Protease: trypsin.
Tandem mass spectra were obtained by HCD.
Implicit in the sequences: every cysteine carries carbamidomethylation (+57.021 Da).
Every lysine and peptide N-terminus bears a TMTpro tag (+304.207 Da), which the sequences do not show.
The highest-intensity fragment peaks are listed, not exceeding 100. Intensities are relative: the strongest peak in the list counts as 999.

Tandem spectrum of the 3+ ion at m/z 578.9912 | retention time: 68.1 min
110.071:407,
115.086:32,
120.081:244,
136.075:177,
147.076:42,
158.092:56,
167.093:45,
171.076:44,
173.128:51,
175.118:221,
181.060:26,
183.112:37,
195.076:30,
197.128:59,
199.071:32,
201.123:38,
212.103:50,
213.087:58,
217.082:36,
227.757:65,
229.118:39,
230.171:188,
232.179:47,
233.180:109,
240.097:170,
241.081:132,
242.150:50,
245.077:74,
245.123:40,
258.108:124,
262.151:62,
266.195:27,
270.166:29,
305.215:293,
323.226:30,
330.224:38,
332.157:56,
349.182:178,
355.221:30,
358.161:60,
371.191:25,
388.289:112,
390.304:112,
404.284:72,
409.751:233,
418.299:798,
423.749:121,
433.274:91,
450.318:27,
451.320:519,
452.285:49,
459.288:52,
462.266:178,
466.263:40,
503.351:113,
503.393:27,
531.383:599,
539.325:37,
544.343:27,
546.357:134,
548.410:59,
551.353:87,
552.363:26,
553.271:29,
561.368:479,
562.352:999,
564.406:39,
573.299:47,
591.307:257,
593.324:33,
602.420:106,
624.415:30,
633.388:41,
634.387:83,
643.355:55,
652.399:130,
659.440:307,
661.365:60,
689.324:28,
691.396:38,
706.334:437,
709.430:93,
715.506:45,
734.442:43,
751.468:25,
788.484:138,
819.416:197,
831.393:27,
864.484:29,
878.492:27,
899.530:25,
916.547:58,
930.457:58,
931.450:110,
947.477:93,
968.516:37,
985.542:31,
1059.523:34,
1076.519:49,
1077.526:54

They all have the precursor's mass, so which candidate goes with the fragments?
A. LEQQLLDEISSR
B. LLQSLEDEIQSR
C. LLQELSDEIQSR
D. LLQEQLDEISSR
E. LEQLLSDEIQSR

D

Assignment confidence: 0.99
Peak annotations: y_1 = 175.118, y_2 = 262.151, y_3 = 349.182, y_4 = 462.266, y_5 = 591.307, y_6 = 706.334, y_7 = 819.416, y_8 = 947.477, y_9 = 1076.519, b_1 = 418.299, b_2 = 531.383, b_3 = 659.440, b_4 = 788.484, b_5 = 916.547, y_1-17 = 158.092, y_2-17 = 245.123, y_3-17 = 332.157, y_5-18 = 573.299, y_8-17 = 930.457, a_1 = 390.304, a_2 = 503.393, int LDE = 358.161, int LQE = 371.191, tag ion = 305.215, y_9 M+1 = 1077.526